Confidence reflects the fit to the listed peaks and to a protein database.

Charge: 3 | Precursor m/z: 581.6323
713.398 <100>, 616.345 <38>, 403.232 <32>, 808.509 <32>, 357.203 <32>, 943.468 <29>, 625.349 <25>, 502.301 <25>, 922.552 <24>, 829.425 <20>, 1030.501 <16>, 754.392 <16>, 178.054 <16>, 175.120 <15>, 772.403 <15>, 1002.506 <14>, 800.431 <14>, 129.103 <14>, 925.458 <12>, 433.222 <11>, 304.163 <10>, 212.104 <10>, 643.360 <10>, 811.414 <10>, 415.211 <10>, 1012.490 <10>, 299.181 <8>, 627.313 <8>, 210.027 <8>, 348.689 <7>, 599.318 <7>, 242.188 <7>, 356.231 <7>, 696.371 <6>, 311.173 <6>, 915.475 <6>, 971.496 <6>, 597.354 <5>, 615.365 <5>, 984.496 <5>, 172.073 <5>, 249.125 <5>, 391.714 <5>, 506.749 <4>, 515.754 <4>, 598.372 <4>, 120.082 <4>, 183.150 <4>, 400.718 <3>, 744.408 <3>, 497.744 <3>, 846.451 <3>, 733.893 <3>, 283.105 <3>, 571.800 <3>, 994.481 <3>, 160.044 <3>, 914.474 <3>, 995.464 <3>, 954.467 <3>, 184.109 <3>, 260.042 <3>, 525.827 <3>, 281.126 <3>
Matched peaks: 120.08 [F immonium] | 172.07 [int GN] | 175.12 [y1] | 184.11 [int PN-CO] | 212.10 [int PN] | 249.13 [a2] | 304.16 [y2] | 311.17 [int PNV] | 348.69 [y6-NH3²⁺] | 357.20 [y6²⁺] | 391.71 [y7-H2O²⁺] | 400.72 [y7²⁺] | 403.23 [y3] | 433.22 [b3] | 502.30 [y4] | 506.75 [b9-H2O²⁺] | 515.75 [b9²⁺] | 599.32 [y5-NH3] | 615.37 [a5] | 616.35 [y5] | 625.35 [b5-H2O] | 643.36 [b5] | 696.37 [y6-NH3] | 713.40 [y6] | 733.89 [y13²⁺] | 744.41 [a6] | 754.39 [b6-H2O] | 772.40 [b6] | 800.43 [y7] | 811.41 [b7-H2O] | 829.43 [b7] | 914.47 [y8] | 915.48 [a8] | 925.46 [b8-H2O] | 943.47 [b8] | 954.47 [y9-NH3] | 971.50 [y9] | 1002.51 [a9] | 1012.49 [b9-H2O] | 1030.50 [b9]
Potential peptides:
1. EFRPIEGNSPNVVER - 99%
Modified residues: none
Theoretical neutral mass: 1741.8747 Da
Mass error: +0.2 ppm
Intensity explained: 75%
Backbone bonds with an ion: 12 of 14
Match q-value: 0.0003
Organism: Kuenenia stuttgartiensis
Neutral mass: 1741.875 Da
Order taken from the database: E1-F2, P4-I5

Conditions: Sample: Candidatus Kuenenia stuttgartensis. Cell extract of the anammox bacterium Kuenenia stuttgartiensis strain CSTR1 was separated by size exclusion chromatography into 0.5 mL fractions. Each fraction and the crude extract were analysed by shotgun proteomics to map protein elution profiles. Recorded for this sample: run type: fraction series; strain: CSTR1; material: cell extract; extract: size exclusion fraction F4 (0.5 mL); fraction: F4. Proteins were proteolysed with trypsin. Instrument used: Orbitrap Fusion. Fragmentation used: HCD.